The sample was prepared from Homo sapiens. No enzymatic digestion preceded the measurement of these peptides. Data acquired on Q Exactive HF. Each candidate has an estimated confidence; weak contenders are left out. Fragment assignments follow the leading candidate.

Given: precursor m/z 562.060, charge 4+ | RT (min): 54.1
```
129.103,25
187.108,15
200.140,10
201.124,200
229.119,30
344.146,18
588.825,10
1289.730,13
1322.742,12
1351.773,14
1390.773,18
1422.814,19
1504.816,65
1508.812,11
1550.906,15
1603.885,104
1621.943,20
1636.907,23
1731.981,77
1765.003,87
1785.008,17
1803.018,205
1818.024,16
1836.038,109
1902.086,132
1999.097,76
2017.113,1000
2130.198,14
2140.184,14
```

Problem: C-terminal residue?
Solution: The residue is tyrosine (Y).

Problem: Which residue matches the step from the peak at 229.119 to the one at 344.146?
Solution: Difference 115.027, in line with aspartate (D) (residue mass 115.027).

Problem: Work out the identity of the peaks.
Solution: 588.825 = y10^2, 1289.730 = y11, 1390.773 = y12, 1504.816 = y13, 1603.885 = y14, 1731.981 = y15, 1803.018 = y16, 1902.086 = y17, 2017.113 = y18, 2130.198 = y19, 229.119 = b2, 344.146 = b3, 1785.008 = y16-H2O, 1999.097 = y18-H2O, 201.124 = a2, 200.140 = int. AK

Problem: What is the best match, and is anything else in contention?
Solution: {"DIDVAKVNTLIRPDGEKKAY": 0.99}

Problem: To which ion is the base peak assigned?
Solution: The ion at m/z 2017.113 is y18, corresponding to the last 18 residues (DVAKVNTLIRPDGEKKAY), charge 1+.

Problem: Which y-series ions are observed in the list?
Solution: y10, y11, y12, y13, y14, y15, y16, y17, y18 and y19.

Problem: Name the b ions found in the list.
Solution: b2 and b3.